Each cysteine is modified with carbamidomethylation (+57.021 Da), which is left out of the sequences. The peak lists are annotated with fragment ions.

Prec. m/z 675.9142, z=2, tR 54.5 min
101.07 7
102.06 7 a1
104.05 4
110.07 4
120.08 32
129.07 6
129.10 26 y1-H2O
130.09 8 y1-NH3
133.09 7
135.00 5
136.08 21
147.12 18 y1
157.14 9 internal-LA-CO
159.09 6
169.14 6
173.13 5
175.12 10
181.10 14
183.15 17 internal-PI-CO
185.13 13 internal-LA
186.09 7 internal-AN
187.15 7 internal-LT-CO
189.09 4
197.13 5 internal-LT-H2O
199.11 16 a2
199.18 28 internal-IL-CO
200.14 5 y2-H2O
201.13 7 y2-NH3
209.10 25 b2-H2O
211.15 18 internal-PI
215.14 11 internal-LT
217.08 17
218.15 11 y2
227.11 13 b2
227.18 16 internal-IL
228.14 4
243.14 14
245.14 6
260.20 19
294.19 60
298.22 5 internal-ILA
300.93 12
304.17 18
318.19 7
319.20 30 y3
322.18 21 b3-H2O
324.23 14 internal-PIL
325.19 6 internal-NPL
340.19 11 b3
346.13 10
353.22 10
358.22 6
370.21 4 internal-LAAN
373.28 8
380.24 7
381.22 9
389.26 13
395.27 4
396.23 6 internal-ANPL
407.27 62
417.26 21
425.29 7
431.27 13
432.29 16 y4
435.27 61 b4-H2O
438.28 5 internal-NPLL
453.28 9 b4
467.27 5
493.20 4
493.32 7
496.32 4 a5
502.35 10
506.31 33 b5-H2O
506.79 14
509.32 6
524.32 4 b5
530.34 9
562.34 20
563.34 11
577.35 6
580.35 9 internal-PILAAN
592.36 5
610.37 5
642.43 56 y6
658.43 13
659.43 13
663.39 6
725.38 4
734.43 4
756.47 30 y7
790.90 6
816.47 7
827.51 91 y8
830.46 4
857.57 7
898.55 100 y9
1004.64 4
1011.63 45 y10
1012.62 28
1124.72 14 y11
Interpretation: EPILAANPLLTAK
Reliability: 99%
Modifications: none; Calculated mass: 1349.7919 Da; Precursor error: +16.3 ppm; Protein match: Hydroxyacid dehydrogenase (CNY62_12065, A0A1D2LVK5); Position in protein: 268-280; Precursor neutral mass: 1349.814 Da

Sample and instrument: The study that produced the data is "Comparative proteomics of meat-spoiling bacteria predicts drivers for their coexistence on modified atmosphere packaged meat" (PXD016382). Enzymatic digestion was performed using trypsin. Instrument: Q Exactive HF-X, HCD.